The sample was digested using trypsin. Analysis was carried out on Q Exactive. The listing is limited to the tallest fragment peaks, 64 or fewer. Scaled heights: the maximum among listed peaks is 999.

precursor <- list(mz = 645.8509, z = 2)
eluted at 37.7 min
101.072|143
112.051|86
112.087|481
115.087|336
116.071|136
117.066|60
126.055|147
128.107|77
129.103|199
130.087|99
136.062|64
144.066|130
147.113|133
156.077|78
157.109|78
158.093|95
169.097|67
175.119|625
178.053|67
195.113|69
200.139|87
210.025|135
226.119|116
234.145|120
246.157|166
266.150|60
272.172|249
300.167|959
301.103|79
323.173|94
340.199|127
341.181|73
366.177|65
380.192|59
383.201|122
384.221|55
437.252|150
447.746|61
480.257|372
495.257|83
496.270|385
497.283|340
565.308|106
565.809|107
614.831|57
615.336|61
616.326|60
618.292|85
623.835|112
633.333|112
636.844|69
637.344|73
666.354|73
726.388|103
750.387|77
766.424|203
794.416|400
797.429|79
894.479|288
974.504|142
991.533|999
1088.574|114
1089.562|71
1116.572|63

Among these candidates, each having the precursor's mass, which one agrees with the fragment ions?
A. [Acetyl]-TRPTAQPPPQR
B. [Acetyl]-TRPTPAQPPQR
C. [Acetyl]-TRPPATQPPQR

Answer C: [Acetyl]-TRPPATQPPQR.

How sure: near certain, 99%
Peak assignments:
175.119 → y1
497.283 → y4
726.388 → y6
797.429 → y7
894.479 → y8
447.746 → y8++
991.533 → y9
496.270 → y9++
144.066 → b1
300.167 → b2
565.308 → b5
666.354 → b6
794.416 → b7
1116.572 → b10
157.109 → y1-H2O
158.093 → y1-NH3
383.201 → y3-NH3
480.257 → y4-NH3
974.504 → y9-NH3
565.809 → y10-NH3++
380.192 → b3-NH3
116.071 → a1
272.172 → a2
766.424 → a7
636.844 → precursor-H2O++
169.097 → PA internal
195.113 → PP internal
226.119 → QP internal
266.150 → PPA internal
323.173 → QPP internal
495.257 → PPATQ internal
101.072 → immonium Q
112.087 → immonium R-NH3
637.344 → precursor-H2O++ isotope